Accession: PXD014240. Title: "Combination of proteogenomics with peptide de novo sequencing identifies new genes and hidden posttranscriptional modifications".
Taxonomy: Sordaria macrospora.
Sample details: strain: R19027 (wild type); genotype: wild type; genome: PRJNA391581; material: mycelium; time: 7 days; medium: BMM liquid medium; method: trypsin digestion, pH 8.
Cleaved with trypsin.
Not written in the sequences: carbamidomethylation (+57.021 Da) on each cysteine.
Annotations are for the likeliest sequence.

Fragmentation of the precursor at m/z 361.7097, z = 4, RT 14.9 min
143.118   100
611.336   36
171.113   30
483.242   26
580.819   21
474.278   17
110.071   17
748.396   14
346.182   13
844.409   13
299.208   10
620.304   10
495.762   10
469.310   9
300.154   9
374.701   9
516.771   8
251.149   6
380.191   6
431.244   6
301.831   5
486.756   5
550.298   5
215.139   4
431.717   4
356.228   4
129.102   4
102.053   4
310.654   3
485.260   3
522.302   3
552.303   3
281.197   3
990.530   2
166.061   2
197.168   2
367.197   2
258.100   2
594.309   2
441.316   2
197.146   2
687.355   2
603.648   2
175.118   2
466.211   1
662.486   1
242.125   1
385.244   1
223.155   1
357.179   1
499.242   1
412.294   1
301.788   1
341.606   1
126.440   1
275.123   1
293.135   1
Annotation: no assignments
Putative IDs: no confident match
Measured neutral mass: 1442.810 Da